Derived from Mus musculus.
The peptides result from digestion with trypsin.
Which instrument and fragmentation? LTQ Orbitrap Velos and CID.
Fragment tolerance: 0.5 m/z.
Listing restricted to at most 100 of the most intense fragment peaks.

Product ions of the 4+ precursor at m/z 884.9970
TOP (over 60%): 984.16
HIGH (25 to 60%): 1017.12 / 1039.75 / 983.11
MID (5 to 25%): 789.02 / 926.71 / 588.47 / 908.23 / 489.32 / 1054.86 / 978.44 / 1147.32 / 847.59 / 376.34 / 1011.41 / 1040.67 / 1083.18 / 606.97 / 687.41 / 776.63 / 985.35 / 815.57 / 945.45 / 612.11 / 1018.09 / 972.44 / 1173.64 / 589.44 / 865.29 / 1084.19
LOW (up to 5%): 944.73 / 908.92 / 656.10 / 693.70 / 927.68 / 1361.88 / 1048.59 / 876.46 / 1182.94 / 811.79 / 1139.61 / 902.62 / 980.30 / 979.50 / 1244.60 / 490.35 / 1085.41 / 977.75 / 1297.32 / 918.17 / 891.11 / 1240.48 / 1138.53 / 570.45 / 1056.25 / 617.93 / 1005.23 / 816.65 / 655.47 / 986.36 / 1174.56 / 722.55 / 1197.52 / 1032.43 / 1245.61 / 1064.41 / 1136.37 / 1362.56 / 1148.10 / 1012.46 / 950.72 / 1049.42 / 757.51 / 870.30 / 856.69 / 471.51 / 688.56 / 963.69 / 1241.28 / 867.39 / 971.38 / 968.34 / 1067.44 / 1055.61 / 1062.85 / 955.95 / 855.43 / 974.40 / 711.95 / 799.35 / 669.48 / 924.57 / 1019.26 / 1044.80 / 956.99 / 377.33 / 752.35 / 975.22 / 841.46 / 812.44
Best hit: (+229.16)-SPASIEELRPLEAASAILSQADNEQVVLK(+229.16), probability 0.99
Modified residues: a TMT 6/10/11-plex tag on the N-terminus and a TMT 6/10/11-plex tag on K29
Monoisotopic mass: 3535.9503 Da
Precursor mass error: +2.4 ppm
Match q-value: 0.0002
Source protein: Guanine nucleotide-binding protein-like 3 (Gnl3, Q8CI11)
Residues: 319-347
Taxon: Mus musculus
Measured neutral mass: 3535.959 Da
Annotated peaks: 1039.75 = b18^2; 983.11 = b17^2; 926.71 = b16^2; 588.47 = y3; 489.32 = y2; 1147.32 = b20^2; 847.59 = b14^2; 376.34 = y1; 1083.18 = b19^2; 606.97 = b9^2; 687.41 = y4; 815.57 = y5; 1173.64 = y8; 589.44 = y3 13C; 490.35 = y2 13C; 570.45 = y3-H2O; 816.65 = y5 13C; 1174.56 = y8 13C; 688.56 = y4 13C; 377.33 = y1 13C